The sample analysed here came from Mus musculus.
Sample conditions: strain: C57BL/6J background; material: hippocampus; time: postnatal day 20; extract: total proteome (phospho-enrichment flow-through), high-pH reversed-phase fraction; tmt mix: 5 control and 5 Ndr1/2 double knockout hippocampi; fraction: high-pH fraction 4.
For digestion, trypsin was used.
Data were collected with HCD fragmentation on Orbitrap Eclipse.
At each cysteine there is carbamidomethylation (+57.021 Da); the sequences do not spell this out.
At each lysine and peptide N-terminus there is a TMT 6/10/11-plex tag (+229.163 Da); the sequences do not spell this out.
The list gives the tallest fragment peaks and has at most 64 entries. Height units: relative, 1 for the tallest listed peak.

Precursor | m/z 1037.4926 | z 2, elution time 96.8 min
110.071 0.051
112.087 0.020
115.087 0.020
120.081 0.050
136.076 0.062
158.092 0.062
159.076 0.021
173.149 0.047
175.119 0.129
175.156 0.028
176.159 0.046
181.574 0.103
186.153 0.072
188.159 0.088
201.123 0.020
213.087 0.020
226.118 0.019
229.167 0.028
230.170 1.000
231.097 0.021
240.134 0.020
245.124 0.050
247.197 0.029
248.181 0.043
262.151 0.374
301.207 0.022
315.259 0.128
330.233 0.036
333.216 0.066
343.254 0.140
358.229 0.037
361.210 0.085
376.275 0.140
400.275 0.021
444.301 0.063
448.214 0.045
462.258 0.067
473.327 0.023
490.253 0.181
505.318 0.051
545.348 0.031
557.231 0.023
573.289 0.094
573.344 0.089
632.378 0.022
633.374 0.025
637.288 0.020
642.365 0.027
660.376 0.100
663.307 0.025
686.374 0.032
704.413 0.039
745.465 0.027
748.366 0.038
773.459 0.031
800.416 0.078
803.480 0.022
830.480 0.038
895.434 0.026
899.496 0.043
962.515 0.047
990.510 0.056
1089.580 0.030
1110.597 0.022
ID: ITESIGCVM(ox)TGMTADSR [moderate] / ITESIGCVMTGM(ox)TADSR [very low]
Localization is not certain.
From protein: Proteasome subunit alpha type-6 (Psma6, Q9QUM9) | Location: 72-88
Peak assignments, taking the likeliest candidate: 112.087 is R-NH3 immonium; 158.092 is y1-NH3; 175.119 is y1; 230.170 is intact tag; 245.124 is y2-NH3; 262.151 is y2; 315.259 is a1; 343.254 is b1; 444.301 is b2; 448.214 is y4; 545.348 is a3; 573.344 is b3; 632.378 is a4; 642.365 is b4-H2O; 660.376 is b4; 745.465 is a5; 773.459 is b5; 830.480 is b6; 962.515 is a7; 990.510 is b7; 1089.580 is b8